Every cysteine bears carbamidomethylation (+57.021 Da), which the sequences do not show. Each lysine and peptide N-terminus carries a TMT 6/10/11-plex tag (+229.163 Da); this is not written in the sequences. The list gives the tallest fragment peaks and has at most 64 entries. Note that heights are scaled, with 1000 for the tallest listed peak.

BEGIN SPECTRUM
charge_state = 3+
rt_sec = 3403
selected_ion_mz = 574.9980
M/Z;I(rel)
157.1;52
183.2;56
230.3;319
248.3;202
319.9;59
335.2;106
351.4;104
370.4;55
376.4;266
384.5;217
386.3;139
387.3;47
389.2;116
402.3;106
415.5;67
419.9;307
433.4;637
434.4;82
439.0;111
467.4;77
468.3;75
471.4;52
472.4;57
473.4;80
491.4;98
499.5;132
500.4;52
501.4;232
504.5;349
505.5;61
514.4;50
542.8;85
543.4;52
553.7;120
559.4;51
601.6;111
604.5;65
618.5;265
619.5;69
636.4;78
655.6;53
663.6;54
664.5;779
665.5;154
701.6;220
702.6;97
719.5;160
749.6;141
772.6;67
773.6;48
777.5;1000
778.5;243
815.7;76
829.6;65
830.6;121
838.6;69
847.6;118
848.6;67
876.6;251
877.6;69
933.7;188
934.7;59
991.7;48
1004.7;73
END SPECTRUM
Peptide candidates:
#1 GDVYLVGATNAGK, 99%
Elemental formula: C71[13C]8H129N17[15N]2O23 | Calculated mass: 1721.9718 Da | Precursor error: +0.2 ppm | Explained intensity: 69% | Bonds covered: 11 of 12 | From protein: Nitric oxide-associated protein 1 (NOA1, Q8NC60) | Protein's organism: Homo sapiens | Precursor neutral mass: 1721.972 Da
Ions assigned:
376.4,y(1)+
433.4,y(2)+
504.5,y(3)+
618.5,y(4)+
719.5,y(5)+
847.6,y(7)+
402.3,b(2)+
501.4,b(3)+
664.5,b(4)+
777.5,b(5)+
876.6,b(6)+
439.0,b(6)++
933.7,b(7)+
467.4,b(7)++
1004.7,b(8)+
553.7,b(9)++
701.6,y(5)-H2O+
772.6,y(6)-H2O+
829.6,y(7)-H2O+
830.6,y(7)-NH3+
601.6,b(10)-H2O++
473.4,a(3)+
636.4,a(4)+
749.6,a(5)+
434.4,y(2)+ M+1
505.5,y(3)+ M+1
619.5,y(4)+ M+1
665.5,b(4)+ M+1
702.6,y(5)-H2O+ M+1
778.5,b(5)+ M+1
848.6,y(7)+ M+1
877.6,b(6)+ M+1
934.7,b(7)+ M+1

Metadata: The sample was taken from Homo sapiens. enzyme=trypsin. The mass spectrometer used was Orbitrap Fusion, with HCD as the fragmentation method. Low-resolution MS/MS; allow 0.5 m/z on fragment masses.